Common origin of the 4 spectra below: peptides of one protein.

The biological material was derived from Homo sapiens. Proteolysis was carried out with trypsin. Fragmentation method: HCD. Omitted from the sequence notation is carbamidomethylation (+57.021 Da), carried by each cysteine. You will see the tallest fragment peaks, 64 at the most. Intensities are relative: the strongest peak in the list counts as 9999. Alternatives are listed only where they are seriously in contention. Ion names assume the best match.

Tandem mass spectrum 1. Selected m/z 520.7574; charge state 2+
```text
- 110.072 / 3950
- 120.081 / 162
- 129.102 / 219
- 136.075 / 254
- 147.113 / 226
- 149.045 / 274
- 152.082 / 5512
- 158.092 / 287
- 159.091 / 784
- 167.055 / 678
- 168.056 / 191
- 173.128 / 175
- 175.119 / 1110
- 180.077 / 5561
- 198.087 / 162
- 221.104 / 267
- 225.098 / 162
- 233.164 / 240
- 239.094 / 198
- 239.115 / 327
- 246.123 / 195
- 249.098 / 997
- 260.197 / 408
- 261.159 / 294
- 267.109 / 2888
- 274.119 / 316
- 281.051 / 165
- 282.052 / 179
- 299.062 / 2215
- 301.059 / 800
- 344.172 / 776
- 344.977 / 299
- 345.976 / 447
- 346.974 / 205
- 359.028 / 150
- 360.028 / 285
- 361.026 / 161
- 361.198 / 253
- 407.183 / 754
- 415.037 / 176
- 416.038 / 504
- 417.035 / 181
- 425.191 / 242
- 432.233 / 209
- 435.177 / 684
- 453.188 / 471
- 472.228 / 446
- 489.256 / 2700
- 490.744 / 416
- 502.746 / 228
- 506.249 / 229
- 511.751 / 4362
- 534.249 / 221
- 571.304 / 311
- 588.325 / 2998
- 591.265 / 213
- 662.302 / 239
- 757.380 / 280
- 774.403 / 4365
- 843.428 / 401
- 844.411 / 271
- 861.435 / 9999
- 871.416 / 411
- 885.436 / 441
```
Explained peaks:
- 110.07: imm(H)
- 152.08: a1
- 158.09: y1-NH3
- 159.09: imm(W)
- 175.12: y1
- 180.08: b1
- 239.12: a2
- 246.12: internal SW-CO
- 249.10: b2-H2O
- 267.11: b2
- 274.12: internal SW
- 344.17: y2-NH3
- 361.20: y2
- 425.19: a3
- 432.23: y3
- 435.18: b3-H2O
- 453.19: b3
- 472.23: y4-NH3
- 489.26: y4
- 511.75: prec-H2O^2
- 534.25: b4-H2O
- 588.33: y5
- 591.27: b5-H2O
- 662.30: b6-H2O
- 757.38: y6-NH3
- 774.40: y6
- 843.43: y7-H2O
- 844.41: y7-NH3
- 861.44: y7
Possible sequences:
1. [Acetyl]-HSWVGAWR (prob. 99%)

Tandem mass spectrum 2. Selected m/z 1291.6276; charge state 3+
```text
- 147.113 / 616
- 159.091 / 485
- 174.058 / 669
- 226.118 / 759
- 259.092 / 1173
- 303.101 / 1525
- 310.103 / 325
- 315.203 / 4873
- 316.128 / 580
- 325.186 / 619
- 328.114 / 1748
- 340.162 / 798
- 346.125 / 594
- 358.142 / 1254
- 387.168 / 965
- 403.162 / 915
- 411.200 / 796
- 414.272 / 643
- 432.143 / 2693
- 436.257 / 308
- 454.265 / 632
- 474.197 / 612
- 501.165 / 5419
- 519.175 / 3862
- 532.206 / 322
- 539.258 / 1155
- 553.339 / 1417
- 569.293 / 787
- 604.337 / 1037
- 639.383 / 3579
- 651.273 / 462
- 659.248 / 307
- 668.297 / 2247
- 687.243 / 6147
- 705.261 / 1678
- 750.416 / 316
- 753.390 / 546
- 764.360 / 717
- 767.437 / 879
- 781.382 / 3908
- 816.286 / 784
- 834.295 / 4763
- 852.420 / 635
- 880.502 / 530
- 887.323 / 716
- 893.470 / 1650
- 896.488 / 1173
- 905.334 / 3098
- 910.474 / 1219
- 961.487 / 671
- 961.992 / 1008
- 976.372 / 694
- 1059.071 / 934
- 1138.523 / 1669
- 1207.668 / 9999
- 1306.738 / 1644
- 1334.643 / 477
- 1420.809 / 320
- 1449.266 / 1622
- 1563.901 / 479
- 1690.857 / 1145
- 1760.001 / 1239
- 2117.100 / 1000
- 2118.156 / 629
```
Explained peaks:
- 147.11: y1
- 159.09: imm(W)
- 174.06: b1
- 226.12: internal QP
- 259.09: internal EE
- 303.10: b2
- 315.20: y3
- 316.13: internal WE
- 325.19: internal PQV
- 328.11: internal EES-H2O
- 340.16: internal PGGQ
- 346.13: internal EES
- 358.14: internal PME
- 387.17: internal WEA
- 403.16: internal ESW
- 411.20: internal PGGQA
- 414.27: y4
- 432.14: b3
- 454.27: internal PVGSL
- 474.20: internal SWEA
- 501.17: b4-H2O
- 519.18: b4
- 532.21: internal EESW
- 569.29: internal PTLEQ
- 604.34: y11^2
- 639.38: y6
- 687.24: b5-H2O
- 705.26: b5
- 750.42: y7-NH3
- 767.44: y7
- 816.29: b6-H2O
- 834.30: b6
- 880.50: y17^2
- 887.32: b7-H2O
- 896.49: y8
- 905.33: b7
- 976.37: b8
- 1059.07: y20^2
- 1207.67: y11
- 1306.74: y12
- 1449.27: y29^2
- 1760.00: y17
Possible sequences:
1. [Acetyl]-MEESWEAAPGGQAGAELPMEPVGSLVPTLEQPQVPAK (prob. 99%)

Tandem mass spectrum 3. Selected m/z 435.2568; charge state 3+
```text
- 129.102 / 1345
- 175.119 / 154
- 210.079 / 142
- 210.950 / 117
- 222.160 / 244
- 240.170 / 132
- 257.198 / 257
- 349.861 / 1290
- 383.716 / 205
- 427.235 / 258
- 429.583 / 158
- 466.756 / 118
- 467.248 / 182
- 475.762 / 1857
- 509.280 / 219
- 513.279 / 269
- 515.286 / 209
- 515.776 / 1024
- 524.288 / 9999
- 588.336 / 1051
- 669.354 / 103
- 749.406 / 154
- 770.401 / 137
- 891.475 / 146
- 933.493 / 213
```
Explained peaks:
- 129.10: b2^2
- 175.12: y1
- 240.17: b2-NH3
- 257.20: b2
- 349.86: y10^3
- 383.72: y7^2
- 427.24: y8^2
- 429.58: prec-NH3^3
- 466.76: y9-H2O^2
- 467.25: y9-NH3^2
- 475.76: y9^2
- 513.28: y5
- 515.29: y10-H2O^2
- 515.78: y10-NH3^2
- 524.29: y10^2
- 588.34: y11^2
- 749.41: y7-NH3
- 933.49: y9-NH3
Possible sequences:
1. KKPPSPRPGSPR (prob. 99%)

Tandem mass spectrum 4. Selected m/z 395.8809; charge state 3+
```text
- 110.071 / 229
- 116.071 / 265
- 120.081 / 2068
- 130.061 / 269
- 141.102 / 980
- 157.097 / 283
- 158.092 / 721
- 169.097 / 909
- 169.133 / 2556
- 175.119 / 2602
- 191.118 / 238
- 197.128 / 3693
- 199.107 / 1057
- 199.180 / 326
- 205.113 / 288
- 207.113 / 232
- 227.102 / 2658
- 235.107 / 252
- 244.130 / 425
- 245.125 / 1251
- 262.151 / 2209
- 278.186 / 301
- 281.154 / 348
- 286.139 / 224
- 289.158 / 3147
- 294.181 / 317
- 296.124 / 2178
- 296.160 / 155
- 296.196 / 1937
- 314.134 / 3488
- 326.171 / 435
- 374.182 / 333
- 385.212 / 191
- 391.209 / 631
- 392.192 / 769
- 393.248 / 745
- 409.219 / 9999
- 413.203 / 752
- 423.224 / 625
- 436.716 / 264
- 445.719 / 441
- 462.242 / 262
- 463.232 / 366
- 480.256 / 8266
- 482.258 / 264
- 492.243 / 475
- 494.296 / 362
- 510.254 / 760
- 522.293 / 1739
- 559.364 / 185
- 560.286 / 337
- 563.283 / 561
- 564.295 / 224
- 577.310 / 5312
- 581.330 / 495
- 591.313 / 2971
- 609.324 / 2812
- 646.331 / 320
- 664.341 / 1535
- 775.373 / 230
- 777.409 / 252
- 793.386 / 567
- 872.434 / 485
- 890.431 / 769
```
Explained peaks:
- 120.08: imm(F)
- 141.10: internal PA-CO
- 158.09: y1-NH3
- 169.10: internal PA
- 169.13: a2
- 175.12: y1
- 197.13: b2
- 199.11: internal PE-CO
- 205.11: y3^2
- 207.11: internal FS-CO
- 227.10: internal PE
- 235.11: internal FS
- 245.13: y2-NH3
- 262.15: y2
- 278.19: b3-H2O
- 289.16: y5^2
- 294.18: internal PVP
- 296.12: internal PES-H2O
- 296.20: b3
- 314.13: internal PES
- 326.17: internal VPE
- 391.21: y3-H2O
- 392.19: y3-NH3
- 393.25: b4
- 409.22: y3
- 413.20: internal VPES
- 423.22: internal PVPE
- 436.72: y8-H2O^2
- 445.72: y8^2
- 462.24: y4-H2O
- 463.23: y4-NH3
- 480.26: y4
- 494.30: a5
- 510.25: internal PVPES
- 522.29: b5
- 560.29: y5-NH3
- 577.31: y5
- 581.33: a6
- 591.31: b6-H2O
- 609.32: b6
- 646.33: y6-H2O
- 664.34: y6
- 775.37: y7-H2O
- 777.41: b8
- 793.39: y7
- 872.43: y8-H2O
- 890.43: y8
Possible sequences:
1. VPVPESPAFSR (prob. 98%)

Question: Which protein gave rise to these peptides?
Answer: Killer cell lectin-like receptor subfamily G member 2 (KLRG2, A4D1S0).

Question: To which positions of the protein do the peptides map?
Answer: MEESWEAAPGGQAGAELPMEPVGSLVPTLEQPQVPAK (1-37), KKPPSPRPGSPR (68-79), VPVPESPAFSR (153-163), HSWVGAWR (346-353).

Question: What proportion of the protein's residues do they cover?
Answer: Coverage = 68/409 residues = 17%.